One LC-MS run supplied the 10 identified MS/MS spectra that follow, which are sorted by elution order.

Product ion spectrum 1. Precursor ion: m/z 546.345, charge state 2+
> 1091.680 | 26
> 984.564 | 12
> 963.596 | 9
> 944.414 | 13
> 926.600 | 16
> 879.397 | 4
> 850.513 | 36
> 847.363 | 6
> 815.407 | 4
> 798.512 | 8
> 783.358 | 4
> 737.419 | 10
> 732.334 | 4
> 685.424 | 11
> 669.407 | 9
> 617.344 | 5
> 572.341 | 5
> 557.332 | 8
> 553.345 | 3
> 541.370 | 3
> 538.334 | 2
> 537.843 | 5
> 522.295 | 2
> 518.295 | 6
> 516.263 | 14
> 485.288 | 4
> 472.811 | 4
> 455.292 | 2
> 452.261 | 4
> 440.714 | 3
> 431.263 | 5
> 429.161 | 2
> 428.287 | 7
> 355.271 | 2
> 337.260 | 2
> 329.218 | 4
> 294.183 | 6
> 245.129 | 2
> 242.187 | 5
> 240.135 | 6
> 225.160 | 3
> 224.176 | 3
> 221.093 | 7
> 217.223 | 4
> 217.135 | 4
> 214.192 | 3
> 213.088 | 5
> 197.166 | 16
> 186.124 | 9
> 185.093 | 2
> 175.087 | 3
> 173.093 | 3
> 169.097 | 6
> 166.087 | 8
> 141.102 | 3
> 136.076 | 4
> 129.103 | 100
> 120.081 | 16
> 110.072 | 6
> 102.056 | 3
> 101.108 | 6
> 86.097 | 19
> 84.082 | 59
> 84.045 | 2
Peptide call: KILSKVEKF (0.99)
Species: Homo sapiens
Explained peaks: 166.09 = y(1), 294.18 = y(2), 522.30 = y(4), 737.42 = y(6), 850.51 = y(7), 963.60 = y(8), 242.19 = b(2), 355.27 = b(3), 798.51 = b(7), 926.60 = b(8), 224.18 = b(2)-H2O, 225.16 = b(2)-NH3, 337.26 = b(3)-H2O, 455.29 = b(8)-NH3++, 101.11 = a(1), 214.19 = a(2), 1091.68 = p, 329.22 = int(LSK), 428.29 = int(LSKV), 84.05 = immonium E-H2O, 84.08 = immonium K-NH3, 86.10 = immonium L/I, 102.06 = immonium E, 120.08 = immonium F

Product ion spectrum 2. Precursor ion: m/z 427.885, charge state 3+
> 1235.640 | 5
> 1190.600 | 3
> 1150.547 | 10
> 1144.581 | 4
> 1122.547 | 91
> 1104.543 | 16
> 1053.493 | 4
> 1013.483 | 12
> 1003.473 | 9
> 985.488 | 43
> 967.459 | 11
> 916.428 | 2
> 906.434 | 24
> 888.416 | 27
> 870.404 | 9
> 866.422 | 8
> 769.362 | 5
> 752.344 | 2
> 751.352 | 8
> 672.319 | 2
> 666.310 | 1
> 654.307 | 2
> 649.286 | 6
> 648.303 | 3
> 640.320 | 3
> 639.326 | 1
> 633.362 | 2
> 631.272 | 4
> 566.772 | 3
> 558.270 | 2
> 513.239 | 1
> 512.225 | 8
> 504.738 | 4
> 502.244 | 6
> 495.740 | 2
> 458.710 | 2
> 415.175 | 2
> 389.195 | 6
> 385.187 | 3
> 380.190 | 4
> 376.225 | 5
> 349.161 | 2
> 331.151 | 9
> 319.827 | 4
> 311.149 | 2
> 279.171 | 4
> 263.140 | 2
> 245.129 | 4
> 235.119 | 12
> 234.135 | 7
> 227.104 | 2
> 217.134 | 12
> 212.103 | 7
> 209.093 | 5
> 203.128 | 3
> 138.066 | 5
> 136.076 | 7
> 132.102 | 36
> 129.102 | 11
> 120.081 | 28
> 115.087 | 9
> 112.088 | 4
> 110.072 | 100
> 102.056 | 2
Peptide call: HPNYHKEPFL (0.99)
Species: Homo sapiens
Explained peaks: 132.10 = y(1), 279.17 = y(2), 376.23 = y(3), 633.36 = y(5), 1144.58 = y(9), 235.12 = b(2), 349.16 = b(3), 512.23 = b(4), 649.29 = b(5), 389.20 = b(6)++, 906.43 = b(7), 1003.47 = b(8), 502.24 = b(8)++, 1150.55 = b(9), 331.15 = b(3)-H2O, 631.27 = b(5)-H2O, 380.19 = b(6)-H2O++, 888.42 = b(7)-H2O, 566.77 = b(9)-H2O++, 1122.55 = a(9), 209.09 = int(EP-H2O), 212.10 = int(PN), 217.13 = int(PF-CO), 227.10 = int(EP), 245.13 = int(PF), 415.18 = int(NYH), 558.27 = int(YHKE), 640.32 = int(PNYHK), 769.36 = int(PNYHKE), 102.06 = immonium E, 110.07 = immonium H, 120.08 = immonium F, 136.08 = immonium Y

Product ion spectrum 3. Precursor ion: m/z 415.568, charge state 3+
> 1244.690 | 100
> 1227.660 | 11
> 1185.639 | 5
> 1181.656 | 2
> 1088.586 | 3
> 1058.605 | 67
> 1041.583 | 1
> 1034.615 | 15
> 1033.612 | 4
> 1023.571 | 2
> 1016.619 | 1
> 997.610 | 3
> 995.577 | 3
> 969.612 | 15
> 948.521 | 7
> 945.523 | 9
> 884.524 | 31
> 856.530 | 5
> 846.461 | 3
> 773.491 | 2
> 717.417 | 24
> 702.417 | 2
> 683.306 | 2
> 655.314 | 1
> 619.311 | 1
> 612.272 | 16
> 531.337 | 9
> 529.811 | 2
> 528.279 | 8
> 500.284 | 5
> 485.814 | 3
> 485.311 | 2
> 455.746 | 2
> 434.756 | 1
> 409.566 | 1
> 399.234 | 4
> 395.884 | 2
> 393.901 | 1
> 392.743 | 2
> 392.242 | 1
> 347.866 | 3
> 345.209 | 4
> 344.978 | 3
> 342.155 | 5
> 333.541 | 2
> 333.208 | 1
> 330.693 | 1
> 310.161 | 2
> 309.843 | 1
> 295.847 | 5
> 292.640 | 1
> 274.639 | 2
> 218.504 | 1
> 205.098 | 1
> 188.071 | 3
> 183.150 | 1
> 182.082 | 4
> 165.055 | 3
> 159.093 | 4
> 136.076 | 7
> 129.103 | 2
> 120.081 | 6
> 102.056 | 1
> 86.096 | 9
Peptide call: RLEESRRLW (0.90)
Explained peaks: 205.10 = y(1), 717.42 = y(5), 846.46 = y(6), 1088.59 = y(8), 399.23 = b(3), 528.28 = b(4), 455.75 = b(7)-NH3++, 1023.57 = b(8)-NH3, 500.28 = a(4), 409.57 = p-H2O+++, 1244.69 = p, 86.10 = immonium L/I, 102.06 = immonium E, 159.09 = immonium W

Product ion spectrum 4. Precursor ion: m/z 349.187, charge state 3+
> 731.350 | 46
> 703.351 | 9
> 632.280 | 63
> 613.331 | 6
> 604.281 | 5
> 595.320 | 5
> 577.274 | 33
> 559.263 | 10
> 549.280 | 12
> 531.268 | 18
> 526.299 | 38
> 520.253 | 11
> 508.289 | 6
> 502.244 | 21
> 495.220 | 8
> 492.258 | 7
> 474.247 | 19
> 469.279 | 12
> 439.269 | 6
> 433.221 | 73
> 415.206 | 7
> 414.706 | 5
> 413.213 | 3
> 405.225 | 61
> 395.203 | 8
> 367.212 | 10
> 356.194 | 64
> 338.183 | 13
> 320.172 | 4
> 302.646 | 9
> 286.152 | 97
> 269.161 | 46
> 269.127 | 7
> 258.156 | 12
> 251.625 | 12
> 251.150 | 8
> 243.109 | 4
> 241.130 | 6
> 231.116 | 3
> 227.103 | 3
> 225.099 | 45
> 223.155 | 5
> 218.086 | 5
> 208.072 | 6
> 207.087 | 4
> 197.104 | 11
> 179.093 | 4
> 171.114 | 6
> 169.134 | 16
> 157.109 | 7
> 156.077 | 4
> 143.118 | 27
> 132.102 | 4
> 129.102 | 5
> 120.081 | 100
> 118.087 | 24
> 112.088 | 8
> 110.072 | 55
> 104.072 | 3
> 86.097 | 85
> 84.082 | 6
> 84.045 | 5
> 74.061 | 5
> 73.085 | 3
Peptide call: REFSGLSHL (0.99)
Species: Homo sapiens
Explained peaks: 132.10 = y(1), 269.16 = y(2), 356.19 = y(3), 469.28 = y(4), 526.30 = y(5), 613.33 = y(6), 286.15 = b(2), 433.22 = b(3), 520.25 = b(4), 577.27 = b(5), 251.15 = y(2)-H2O, 338.18 = y(3)-H2O, 508.29 = y(5)-H2O, 595.32 = y(6)-H2O, 269.13 = b(2)-NH3, 415.21 = b(3)-H2O, 502.24 = b(4)-H2O, 251.63 = b(4)-H2O++, 559.26 = b(5)-H2O, 258.16 = a(2), 405.23 = a(3), 492.26 = a(4), 549.28 = a(5), 143.12 = int(GL-CO), 171.11 = int(GL), 197.10 = int(SH-CO), 207.09 = int(SH-H2O), 225.10 = int(SH), 395.20 = int(GLSH), 84.05 = immonium E-H2O, 86.10 = immonium L/I, 110.07 = immonium H, 112.09 = immonium R-NH3, 120.08 = immonium F

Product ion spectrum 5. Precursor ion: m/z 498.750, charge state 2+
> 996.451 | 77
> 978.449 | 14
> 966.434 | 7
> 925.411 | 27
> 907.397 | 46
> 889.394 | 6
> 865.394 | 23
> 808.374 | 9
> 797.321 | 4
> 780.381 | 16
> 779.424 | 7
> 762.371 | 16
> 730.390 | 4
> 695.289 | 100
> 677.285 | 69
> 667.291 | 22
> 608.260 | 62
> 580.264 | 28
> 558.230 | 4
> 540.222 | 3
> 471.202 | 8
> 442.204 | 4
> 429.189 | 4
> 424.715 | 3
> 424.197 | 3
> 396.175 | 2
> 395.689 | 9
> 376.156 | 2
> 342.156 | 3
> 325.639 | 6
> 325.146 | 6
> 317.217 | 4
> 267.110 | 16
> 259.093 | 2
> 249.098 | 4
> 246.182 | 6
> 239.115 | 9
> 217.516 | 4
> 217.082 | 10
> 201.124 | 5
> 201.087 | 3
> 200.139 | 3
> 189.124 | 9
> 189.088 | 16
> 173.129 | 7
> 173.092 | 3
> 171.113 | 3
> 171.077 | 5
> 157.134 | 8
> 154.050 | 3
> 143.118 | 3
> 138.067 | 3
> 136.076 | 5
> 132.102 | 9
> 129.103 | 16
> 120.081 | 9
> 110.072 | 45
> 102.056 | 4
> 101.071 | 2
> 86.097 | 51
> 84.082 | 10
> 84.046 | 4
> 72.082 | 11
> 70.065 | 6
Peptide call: HEFGHSLGL (0.99)
Explained peaks: 132.10 = y(1), 189.12 = y(2), 730.39 = y(7), 267.11 = b(2), 471.20 = b(4), 608.26 = b(5), 695.29 = b(6), 808.37 = b(7), 865.39 = b(8), 171.11 = y(2)-H2O, 249.10 = b(2)-H2O, 677.29 = b(6)-H2O, 395.69 = b(7)-H2O++, 424.20 = b(8)-H2O++, 239.12 = a(2), 580.26 = a(5), 780.38 = a(7), 173.13 = int(SL-CO), 201.12 = int(SL), 342.16 = int(FGH), 429.19 = int(FGHS), 84.05 = immonium E-H2O, 86.10 = immonium L/I, 102.06 = immonium E, 110.07 = immonium H, 120.08 = immonium F

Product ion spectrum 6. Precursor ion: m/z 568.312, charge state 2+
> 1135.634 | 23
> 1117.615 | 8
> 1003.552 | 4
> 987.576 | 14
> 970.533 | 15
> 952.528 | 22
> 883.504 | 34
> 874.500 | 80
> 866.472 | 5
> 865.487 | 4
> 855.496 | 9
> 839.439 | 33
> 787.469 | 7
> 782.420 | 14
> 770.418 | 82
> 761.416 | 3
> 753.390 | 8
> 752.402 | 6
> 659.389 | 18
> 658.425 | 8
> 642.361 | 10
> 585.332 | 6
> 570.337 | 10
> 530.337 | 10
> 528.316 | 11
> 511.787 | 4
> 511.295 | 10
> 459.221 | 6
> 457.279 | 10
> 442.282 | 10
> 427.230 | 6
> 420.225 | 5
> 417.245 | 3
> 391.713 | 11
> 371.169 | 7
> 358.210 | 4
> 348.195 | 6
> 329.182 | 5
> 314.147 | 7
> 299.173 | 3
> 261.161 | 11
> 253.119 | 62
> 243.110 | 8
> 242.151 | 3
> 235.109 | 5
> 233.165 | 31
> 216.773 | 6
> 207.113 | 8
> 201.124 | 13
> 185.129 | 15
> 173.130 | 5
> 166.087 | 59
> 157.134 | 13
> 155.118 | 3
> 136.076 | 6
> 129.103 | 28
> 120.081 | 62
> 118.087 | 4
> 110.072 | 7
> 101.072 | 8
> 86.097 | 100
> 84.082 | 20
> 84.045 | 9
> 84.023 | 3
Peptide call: KTQVAGGQLSF (0.99)
Species: Homo sapiens
Explained peaks: 166.09 = y(1), 253.12 = y(2), 358.21 = b(3), 457.28 = b(4), 528.32 = b(5), 585.33 = b(6), 642.36 = b(7), 770.42 = b(8), 883.50 = b(9), 970.53 = b(10), 235.11 = y(2)-H2O, 348.20 = y(3)-H2O, 511.30 = b(5)-NH3, 752.40 = b(8)-H2O, 753.39 = b(8)-NH3, 865.49 = b(9)-H2O, 866.47 = b(9)-NH3, 952.53 = b(10)-H2O, 173.13 = int(LS-CO), 201.12 = int(LS), 242.15 = int(QL), 243.11 = int(GGQ), 299.17 = int(QVA), 314.15 = int(AGGQ), 329.18 = int(TQV), 84.05 = immonium Q-NH3, 84.08 = immonium K-NH3, 86.10 = immonium L/I, 101.07 = immonium Q, 120.08 = immonium F

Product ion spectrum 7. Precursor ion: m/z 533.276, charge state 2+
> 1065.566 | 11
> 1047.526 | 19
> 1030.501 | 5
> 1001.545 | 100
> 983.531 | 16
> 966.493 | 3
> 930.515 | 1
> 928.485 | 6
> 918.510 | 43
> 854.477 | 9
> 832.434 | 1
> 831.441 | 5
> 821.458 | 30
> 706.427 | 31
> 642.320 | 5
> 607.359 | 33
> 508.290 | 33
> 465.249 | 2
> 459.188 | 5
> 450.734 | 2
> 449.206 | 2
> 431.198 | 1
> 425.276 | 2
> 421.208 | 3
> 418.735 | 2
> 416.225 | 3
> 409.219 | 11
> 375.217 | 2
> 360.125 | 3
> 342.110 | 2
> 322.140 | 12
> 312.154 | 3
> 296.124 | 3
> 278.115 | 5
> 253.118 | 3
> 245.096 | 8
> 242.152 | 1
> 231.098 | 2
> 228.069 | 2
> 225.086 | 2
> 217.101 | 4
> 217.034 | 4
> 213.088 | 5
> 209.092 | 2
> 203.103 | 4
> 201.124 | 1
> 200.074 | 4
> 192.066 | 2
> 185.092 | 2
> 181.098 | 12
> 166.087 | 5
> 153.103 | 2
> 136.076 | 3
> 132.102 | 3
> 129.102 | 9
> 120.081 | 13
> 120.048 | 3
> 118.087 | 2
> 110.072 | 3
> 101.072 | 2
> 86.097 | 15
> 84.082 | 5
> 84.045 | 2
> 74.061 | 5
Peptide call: M(+15.99)PDVVVRSF (0.99)
Species: Homo sapiens
Explained peaks: 166.09 = y(1), 253.12 = y(2), 409.22 = y(3), 508.29 = y(4), 607.36 = y(5), 706.43 = y(6), 821.46 = y(7), 918.51 = y(8), 245.10 = b(2), 360.13 = b(3), 459.19 = b(4), 450.73 = b(8)++, 181.10 = b(2)-CH4SO, 296.12 = b(3)-CH4SO, 342.11 = b(3)-H2O, 120.05 = a(1), 217.10 = a(2), 431.20 = a(4), 185.09 = int(PD-CO), 213.09 = int(PD), 312.15 = int(PDV), 120.08 = immonium F

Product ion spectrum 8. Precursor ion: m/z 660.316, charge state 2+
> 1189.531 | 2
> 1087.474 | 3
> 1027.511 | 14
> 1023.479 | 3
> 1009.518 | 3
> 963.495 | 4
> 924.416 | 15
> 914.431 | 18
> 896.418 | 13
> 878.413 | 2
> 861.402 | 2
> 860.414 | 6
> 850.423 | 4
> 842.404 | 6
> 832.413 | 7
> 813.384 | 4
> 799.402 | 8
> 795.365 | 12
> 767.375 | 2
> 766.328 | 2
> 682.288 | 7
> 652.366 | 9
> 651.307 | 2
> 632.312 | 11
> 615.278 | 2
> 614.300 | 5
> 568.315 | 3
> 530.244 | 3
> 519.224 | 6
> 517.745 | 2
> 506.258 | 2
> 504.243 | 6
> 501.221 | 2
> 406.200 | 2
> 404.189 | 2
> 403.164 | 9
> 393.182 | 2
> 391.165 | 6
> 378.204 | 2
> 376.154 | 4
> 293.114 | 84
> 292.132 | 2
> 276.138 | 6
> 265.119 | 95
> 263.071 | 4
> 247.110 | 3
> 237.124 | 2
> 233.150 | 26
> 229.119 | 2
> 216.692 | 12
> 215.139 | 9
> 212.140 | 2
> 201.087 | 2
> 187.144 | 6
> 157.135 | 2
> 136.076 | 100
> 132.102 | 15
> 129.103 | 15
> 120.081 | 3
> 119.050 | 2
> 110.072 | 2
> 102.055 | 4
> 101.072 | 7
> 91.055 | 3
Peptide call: YEIDM(+15.99)KQYTL (0.99)
Species: Homo sapiens
Explained peaks: 132.10 = y(1), 233.15 = y(2), 652.37 = y(5), 799.40 = y(6), 914.43 = y(7), 1027.51 = y(8), 293.11 = b(2), 406.20 = b(3), 924.42 = b(7), 1087.47 = b(8), 215.14 = y(2)-H2O, 506.26 = y(4)-H2O, 896.42 = y(7)-H2O, 860.41 = b(7)-CH4SO, 1023.48 = b(8)-CH4SO, 265.12 = a(2), 378.20 = a(3), 651.31 = p-H2O++, 229.12 = int(ID), 263.07 = int(DM(+15.99)), 276.14 = int(M(+15.99)K), 292.13 = int(QY), 376.15 = int(IDM(+15.99)), 391.17 = int(DM(+15.99)K), 519.22 = int(DM(+15.99)KQ), 101.07 = immonium Q, 102.06 = immonium E, 136.08 = immonium Y

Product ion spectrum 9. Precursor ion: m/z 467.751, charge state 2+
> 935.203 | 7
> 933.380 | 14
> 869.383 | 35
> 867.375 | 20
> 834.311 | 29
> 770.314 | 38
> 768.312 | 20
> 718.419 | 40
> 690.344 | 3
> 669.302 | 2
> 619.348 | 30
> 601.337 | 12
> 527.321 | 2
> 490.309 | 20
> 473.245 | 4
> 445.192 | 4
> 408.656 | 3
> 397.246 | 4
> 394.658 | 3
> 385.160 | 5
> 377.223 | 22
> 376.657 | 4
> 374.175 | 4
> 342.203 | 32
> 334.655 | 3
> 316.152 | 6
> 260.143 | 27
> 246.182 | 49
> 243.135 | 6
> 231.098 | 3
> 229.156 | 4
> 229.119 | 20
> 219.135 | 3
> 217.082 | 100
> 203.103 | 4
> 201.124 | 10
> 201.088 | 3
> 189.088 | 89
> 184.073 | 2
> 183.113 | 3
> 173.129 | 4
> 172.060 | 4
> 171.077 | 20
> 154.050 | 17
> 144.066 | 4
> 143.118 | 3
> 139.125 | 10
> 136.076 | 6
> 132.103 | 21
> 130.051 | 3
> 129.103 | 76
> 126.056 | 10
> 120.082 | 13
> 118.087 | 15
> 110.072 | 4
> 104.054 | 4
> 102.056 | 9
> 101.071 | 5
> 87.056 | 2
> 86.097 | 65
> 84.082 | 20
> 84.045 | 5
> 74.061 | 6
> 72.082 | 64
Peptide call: SEVELMKV (0.99)
Species: Homo sapiens
Explained peaks: 118.09 = y(1), 246.18 = y(2), 377.22 = y(3), 490.31 = y(4), 619.35 = y(5), 718.42 = y(6), 217.08 = b(2), 316.15 = b(3), 445.19 = b(4), 229.16 = y(2)-NH3, 601.34 = y(5)-H2O, 189.09 = a(2), 201.12 = int(EV-CO), 229.12 = int(EV), 243.14 = int(EL), 260.14 = int(MK), 342.20 = int(VEL), 374.18 = int(ELM), 473.25 = int(VELM), 72.08 = immonium V, 84.05 = immonium E-H2O, 84.08 = immonium K-NH3, 86.10 = immonium L/I, 102.06 = immonium E, 104.05 = immonium M

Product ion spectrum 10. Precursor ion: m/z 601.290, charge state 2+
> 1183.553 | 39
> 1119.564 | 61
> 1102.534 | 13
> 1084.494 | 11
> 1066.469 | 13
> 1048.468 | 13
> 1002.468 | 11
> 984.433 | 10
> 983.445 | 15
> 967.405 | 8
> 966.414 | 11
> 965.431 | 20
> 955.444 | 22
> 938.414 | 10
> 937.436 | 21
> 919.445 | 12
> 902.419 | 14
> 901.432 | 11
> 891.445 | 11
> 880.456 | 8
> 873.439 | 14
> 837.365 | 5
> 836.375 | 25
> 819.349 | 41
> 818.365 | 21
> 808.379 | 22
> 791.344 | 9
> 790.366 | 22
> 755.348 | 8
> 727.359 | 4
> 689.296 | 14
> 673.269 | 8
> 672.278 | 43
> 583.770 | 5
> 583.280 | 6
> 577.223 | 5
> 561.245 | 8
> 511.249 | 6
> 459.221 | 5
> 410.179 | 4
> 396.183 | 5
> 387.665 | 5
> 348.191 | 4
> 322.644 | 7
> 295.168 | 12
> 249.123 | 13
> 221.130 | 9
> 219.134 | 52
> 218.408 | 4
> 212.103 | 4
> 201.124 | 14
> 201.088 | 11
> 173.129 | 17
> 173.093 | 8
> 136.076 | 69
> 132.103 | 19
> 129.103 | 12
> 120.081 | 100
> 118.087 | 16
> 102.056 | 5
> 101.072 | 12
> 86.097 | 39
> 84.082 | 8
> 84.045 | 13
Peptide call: QEM(+15.99)RQFFTV (0.99)
Species: Homo sapiens
Explained peaks: 118.09 = y(1), 219.13 = y(2), 561.25 = b(4), 836.38 = b(6), 983.45 = b(7), 1084.49 = b(8), 201.12 = y(2)-H2O, 348.19 = y(3)-H2O, 672.28 = b(5)-NH3, 818.37 = b(6)-H2O, 819.35 = b(6)-NH3, 410.18 = b(6)-NH3++, 919.45 = b(7)-CH4SO, 965.43 = b(7)-H2O, 966.41 = b(7)-NH3, 101.07 = a(1), 808.38 = a(6), 955.44 = a(7), 84.05 = immonium E-H2O, 102.06 = immonium E, 120.08 = immonium F

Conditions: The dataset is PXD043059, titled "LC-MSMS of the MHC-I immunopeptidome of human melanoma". Derived from Homo sapiens. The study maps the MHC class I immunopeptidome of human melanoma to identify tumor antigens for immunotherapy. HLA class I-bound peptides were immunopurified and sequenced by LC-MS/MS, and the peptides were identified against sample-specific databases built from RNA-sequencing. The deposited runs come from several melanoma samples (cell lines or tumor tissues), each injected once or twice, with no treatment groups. Tissue or cell lysis in CHAPS buffer, MHC I immunoprecipitation with W6/32 antibody beads, acid elution, C18 stage-tip peptide isolation; nanoLC-MS/MS on Orbitrap (Q Exactive HF / HF-X), positive mode, data-dependent acquisition. Conditions of this sample: extract: MHC class I immunoprecipitated peptides. The peptides were measured without protease digestion.